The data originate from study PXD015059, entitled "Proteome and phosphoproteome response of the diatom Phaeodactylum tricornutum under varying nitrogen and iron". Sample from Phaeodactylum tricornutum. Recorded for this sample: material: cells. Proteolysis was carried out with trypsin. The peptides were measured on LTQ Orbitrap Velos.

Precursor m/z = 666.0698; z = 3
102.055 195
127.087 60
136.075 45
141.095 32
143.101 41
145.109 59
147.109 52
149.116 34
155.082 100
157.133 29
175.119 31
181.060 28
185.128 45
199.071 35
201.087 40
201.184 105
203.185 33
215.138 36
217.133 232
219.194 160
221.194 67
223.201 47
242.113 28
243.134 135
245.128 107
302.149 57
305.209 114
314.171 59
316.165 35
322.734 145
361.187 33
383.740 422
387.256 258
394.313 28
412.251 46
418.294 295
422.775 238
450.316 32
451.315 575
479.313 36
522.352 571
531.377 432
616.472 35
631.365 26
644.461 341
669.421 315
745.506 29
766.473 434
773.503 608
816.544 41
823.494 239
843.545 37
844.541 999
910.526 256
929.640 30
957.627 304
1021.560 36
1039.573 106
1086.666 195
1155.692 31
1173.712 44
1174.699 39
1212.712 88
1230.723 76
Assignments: 844.54 = b5 | 773.50 = b4 | 451.32 = y1 | 522.35 = y2 | 766.47 = y4 | 531.38 = b2 | 383.74 = y4 2+ | 644.46 = b3 | 669.42 = y3 | 957.63 = b6 | 418.29 = b1 | 910.53 = y6 | 823.49 = y5 | 217.13 = int. PF-CO | 1086.67 = b7 | 102.06 = immonium E | 243.13 = int. LE | 305.21 = intact tag | 245.13 = int. PF | 1039.57 = y7 | 155.08 = int. GP | 1212.71 = b9-H2O | 1230.72 = b9 | 127.09 = int. GP-CO | 314.17 = int. LEA | 302.15 = int. GPF | 412.25 = y5 2+ | 185.13 = int. AL | 816.54 = a5 | 201.09 = int. EA | 1021.56 = y7-H2O | 215.14 = int. LE-CO | 616.47 = a3 | 316.17 = int. PFA | 1155.69 = b8-H2O | 745.51 = a4 | 157.13 = int. AL-CO | 242.11 = int. SGP
Interpretation: [iTRAQ8plex]-LLLEALESGPFAK[iTRAQ8plex]
Probability correct: 0.99
Alternative assignments: n/a
Theoretical neutral mass: 1995.1866 Da
Explained intensity: 82%
Cleavages seen: 12 of 12
Source protein: DNA topoisomerase (PHATRDRAFT_8810, B7FQA8)
Protein positions: 277-289